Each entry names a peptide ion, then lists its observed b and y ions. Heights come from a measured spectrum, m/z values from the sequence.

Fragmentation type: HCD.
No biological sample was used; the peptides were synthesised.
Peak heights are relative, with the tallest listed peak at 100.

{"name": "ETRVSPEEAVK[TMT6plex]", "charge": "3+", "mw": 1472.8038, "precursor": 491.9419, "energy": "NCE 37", "ions": [[231.10, 1, "b2"], [238.18, 4, "y2 2+"], [335.68, 3, "b6 2+"], [376.28, 100, "y1"], [387.20, 4, "b3"], [400.20, 2, "b7 2+"], [464.72, 2, "b8 2+"], [475.34, 47, "y2"], [500.24, 1, "b9 2+"], [544.31, 1, "y8 2+"], [546.38, 26, "y3"], [573.30, 22, "b5"], [670.35, 2, "b6"], [675.42, 13, "y4"], [799.39, 29, "b7"], [804.47, 2, "y5"], [928.44, 23, "b8"], [999.47, 9, "b9"]]}

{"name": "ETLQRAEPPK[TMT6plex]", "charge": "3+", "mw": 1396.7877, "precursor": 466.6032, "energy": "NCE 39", "ions": [[231.10, 2, "b2"], [237.17, 16, "y2 2+"], [285.69, 24, "y3 2+"], [376.28, 51, "y1"], [463.78, 9, "y6 2+"], [473.33, 100, "y2"], [527.81, 7, "y7 2+"], [570.38, 26, "y3"], [584.36, 17, "y8 2+"], [628.34, 3, "b5"], [634.88, 5, "y9 2+"], [699.38, 4, "b6"], [828.42, 7, "b7"]]}

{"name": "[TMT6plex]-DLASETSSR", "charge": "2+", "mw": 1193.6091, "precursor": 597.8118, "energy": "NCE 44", "ions": [[175.12, 70, "y1"], [262.15, 15, "y2"], [345.20, 100, "b1"], [349.18, 11, "y3"], [369.17, 1, "y7 2+"], [450.23, 29, "y4"], [458.28, 37, "b2"], [529.32, 38, "b3"], [579.27, 3, "y5"], [616.35, 27, "b4"], [666.31, 6, "y6"], [737.34, 8, "y7"], [745.39, 20, "b5"], [846.44, 5, "b6"], [850.43, 27, "y8"], [933.47, 1, "b7"]]}

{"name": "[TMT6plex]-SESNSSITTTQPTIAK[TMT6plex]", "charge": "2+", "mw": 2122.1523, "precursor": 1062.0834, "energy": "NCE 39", "ions": [[317.20, 17, "b1"], [376.28, 54, "y1"], [446.24, 30, "b2"], [447.31, 64, "y2"], [533.28, 15, "b3"], [560.40, 19, "y3"], [647.32, 27, "b4"], [661.44, 6, "y4"], [734.35, 26, "b5"], [758.50, 100, "y5"], [821.38, 50, "b6"], [886.56, 8, "y6"], [934.47, 30, "b7"], [987.60, 9, "y7"], [1035.52, 20, "b8"], [1088.65, 8, "y8"], [1136.56, 7, "b9"], [1189.70, 10, "y9"], [1237.61, 6, "b10"], [1365.67, 8, "b11"]]}

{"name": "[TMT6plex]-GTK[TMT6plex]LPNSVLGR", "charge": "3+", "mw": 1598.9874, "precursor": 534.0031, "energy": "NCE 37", "ions": [[175.12, 62, "y1"], [232.14, 10, "y2"], [287.19, 5, "b1"], [345.22, 10, "y3"], [373.25, 29, "b3 2+"], [429.79, 62, "b4 2+"], [531.32, 19, "y5"], [535.34, 57, "b6 2+"], [578.86, 100, "b7 2+"], [606.88, 10, "y9 2+"], [628.39, 57, "b8 2+"], [645.37, 14, "y6"], [657.41, 10, "y10 2+"], [684.93, 19, "b9 2+"], [742.42, 90, "y7"], [745.50, 5, "b3"], [855.50, 19, "y8"]]}

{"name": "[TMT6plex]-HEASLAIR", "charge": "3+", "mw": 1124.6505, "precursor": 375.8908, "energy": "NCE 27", "ions": [[175.12, 34, "y1"], [184.12, 23, "b1 2+"], [236.67, 4, "y4 2+"], [248.64, 82, "b2 2+"], [284.16, 62, "b3 2+"], [288.20, 22, "y2"], [327.67, 25, "b4 2+"], [359.24, 100, "y3"], [367.23, 85, "b1"], [419.73, 1, "b6 2+"], [472.32, 44, "y4"], [496.27, 58, "b2"], [559.36, 79, "y5"], [567.31, 15, "b3"], [630.39, 22, "y6"], [654.34, 20, "b4"], [759.44, 2, "y7"], [767.42, 1, "b5"]]}

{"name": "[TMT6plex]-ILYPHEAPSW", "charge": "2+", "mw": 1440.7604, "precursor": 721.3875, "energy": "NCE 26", "ions": [[205.10, 5, "y1"], [292.13, 13, "y2"], [343.25, 5, "b1"], [389.18, 89, "y3"], [427.26, 20, "b5 2+"], [456.34, 8, "b2"], [460.22, 24, "y4"], [491.78, 61, "b6 2+"], [527.30, 100, "b7 2+"], [575.83, 12, "b8 2+"], [589.26, 2, "y5"], [619.34, 12, "b9 2+"], [619.40, 31, "b3"], [716.45, 3, "b4"], [726.32, 2, "y6"], [823.37, 7, "y7"], [853.51, 17, "b5"], [982.56, 33, "b6"], [986.44, 1, "y8"], [1053.59, 68, "b7"], [1099.52, 2, "y9"]]}

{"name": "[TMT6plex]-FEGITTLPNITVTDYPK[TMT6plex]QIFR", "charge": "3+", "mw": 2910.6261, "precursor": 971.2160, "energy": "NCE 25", "ions": [[175.12, 5, "y1"], [377.24, 5, "b1"], [506.28, 11, "b2"], [509.32, 5, "y6 2+"], [563.30, 4, "b3"], [590.86, 100, "y7 2+"], [648.37, 4, "y8 2+"], [676.39, 8, "b4"], [698.89, 5, "y9 2+"], [748.43, 2, "y10 2+"], [777.43, 6, "b5"], [798.95, 6, "y11 2+"], [855.49, 2, "y12 2+"], [878.48, 8, "b6"], [961.04, 25, "y14 2+"], [991.57, 35, "b7"], [1017.64, 12, "y6"], [1068.11, 5, "y16 2+"], [1118.63, 11, "y17 2+"], [1175.17, 3, "y18 2+"], [1180.70, 8, "y7"], [1202.66, 4, "b9"], [1203.68, 17, "y19 2+"], [1268.20, 6, "y20 2+"], [1295.73, 9, "y8"], [1315.75, 5, "b10"], [1369.26, 5, "b20 2+"], [1396.78, 11, "y9"], [1495.85, 5, "y10"], [1515.86, 2, "b12"], [1596.89, 5, "y11"], [1731.94, 21, "b14"]]}

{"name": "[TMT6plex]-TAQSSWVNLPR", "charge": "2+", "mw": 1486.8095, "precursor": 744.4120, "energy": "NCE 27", "ions": [[175.12, 61, "y1"], [272.17, 90, "y2"], [331.22, 100, "b1"], [385.26, 32, "y3"], [402.26, 49, "b2"], [499.30, 24, "y4"], [530.31, 59, "b3"], [598.37, 20, "y5"], [617.35, 37, "b4"], [704.38, 51, "b5"], [784.45, 27, "y6"], [871.48, 34, "y7"], [890.46, 53, "b6"], [958.51, 53, "y8"], [989.53, 36, "b7"], [1086.57, 24, "y9"], [1103.57, 47, "b8"], [1157.61, 51, "y10"], [1216.65, 53, "b9"]]}

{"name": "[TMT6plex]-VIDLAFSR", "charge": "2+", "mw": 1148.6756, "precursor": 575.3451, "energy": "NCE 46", "ions": [[175.12, 45, "y1"], [262.15, 9, "y2"], [329.24, 33, "b1"], [409.22, 6, "y3"], [442.32, 12, "b2"], [480.26, 7, "y4"], [557.35, 100, "b3"], [593.34, 50, "y5"], [670.43, 34, "b4"], [708.37, 6, "y6"], [741.47, 18, "b5"], [821.45, 6, "y7"]]}

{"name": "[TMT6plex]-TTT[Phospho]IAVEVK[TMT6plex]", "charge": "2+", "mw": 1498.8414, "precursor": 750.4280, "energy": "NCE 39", "ions": [[331.22, 55, "b1"], [376.28, 100, "y1"], [432.27, 23, "b2"], [475.34, 62, "y2"], [604.39, 53, "y3"], [703.46, 38, "y4"], [774.49, 66, "y5"], [797.40, 5, "b5"], [887.58, 32, "y6"]]}

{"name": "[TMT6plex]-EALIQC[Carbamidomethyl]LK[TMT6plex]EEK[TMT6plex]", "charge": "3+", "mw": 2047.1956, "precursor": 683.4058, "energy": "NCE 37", "ions": [[359.21, 74, "b1"], [376.28, 48, "y1"], [430.25, 72, "b2"], [496.31, 21, "y4 2+"], [505.32, 41, "y2"], [543.33, 100, "b3"], [552.86, 18, "y5 2+"], [632.87, 25, "y6 2+"], [634.36, 45, "y3"], [656.42, 65, "b4"], [696.90, 39, "y7 2+"], [707.93, 28, "b8 2+"], [753.44, 44, "y8 2+"], [772.45, 24, "b9 2+"], [784.48, 38, "b5"], [809.98, 26, "y9 2+"], [836.97, 30, "b10 2+"], [845.50, 64, "y10 2+"], [944.51, 22, "b6"], [991.62, 21, "y4"], [1057.59, 12, "b7"], [1104.70, 10, "y5"], [1264.73, 15, "y6"], [1392.79, 16, "y7"], [1505.88, 7, "y8"]]}